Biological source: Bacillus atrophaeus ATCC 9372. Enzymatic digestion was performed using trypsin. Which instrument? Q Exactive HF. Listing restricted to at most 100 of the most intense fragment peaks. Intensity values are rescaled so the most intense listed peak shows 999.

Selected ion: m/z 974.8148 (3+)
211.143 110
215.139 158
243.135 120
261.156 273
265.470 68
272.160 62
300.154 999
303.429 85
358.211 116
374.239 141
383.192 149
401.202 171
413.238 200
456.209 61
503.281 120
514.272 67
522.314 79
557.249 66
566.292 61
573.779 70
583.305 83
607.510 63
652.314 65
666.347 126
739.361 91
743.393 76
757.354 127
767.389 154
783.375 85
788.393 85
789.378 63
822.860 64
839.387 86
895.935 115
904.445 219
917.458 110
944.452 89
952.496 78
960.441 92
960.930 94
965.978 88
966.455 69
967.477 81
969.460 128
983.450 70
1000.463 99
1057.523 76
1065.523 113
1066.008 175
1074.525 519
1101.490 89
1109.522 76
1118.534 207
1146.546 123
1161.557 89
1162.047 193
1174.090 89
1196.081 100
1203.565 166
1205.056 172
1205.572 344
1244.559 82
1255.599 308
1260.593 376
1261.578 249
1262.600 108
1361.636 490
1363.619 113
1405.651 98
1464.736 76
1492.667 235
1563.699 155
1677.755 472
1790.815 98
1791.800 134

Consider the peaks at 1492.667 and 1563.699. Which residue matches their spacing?
A residue mass of 71.037, that of alanine (A), matches the observed gap of 71.032.

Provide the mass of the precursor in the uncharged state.
2921.423 Da, i.e. (m/z − 1.00728) × 3.

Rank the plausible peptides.
IGELTSSSPIFINAMTGGGGQHTYEINK
Confidence in the match: 99%

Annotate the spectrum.
ion	m/z
internal PI	211.14
internal LT	215.14
y4-H2O²⁺	243.14
y2	261.16
a3	272.16
b3	300.15
internal PIF	358.21
y3	374.24
internal GELT	401.20
b4	413.24
y4	503.28
y10²⁺	573.78
b6-H2O	583.31
y5	666.35
y6	767.39
y16²⁺	839.39
y17²⁺	895.94
y7	904.45
y18-H2O²⁺	960.44
y18-NH3²⁺	960.93
y18²⁺	969.46
y20-H2O²⁺	1065.52
y20-NH3²⁺	1066.01
y20²⁺	1074.53
y21-NH3²⁺	1109.52
y10	1146.55
y22²⁺	1161.56
y23-H2O²⁺	1196.08
y11	1203.57
y23²⁺	1205.06
y24²⁺	1255.60
y12	1260.59
y13	1361.64
y14	1492.67
y15	1563.70
y16	1677.76
y17	1790.82

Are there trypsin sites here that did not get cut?
None.

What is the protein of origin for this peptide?
Isopentenyl-diphosphate delta-isomerase (fni, A0ABN3ZF24), residues 49 to 76.

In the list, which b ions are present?
b3 and b4.

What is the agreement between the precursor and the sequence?
The theoretical m/z is 974.8149, which gives an error of -0.1 ppm.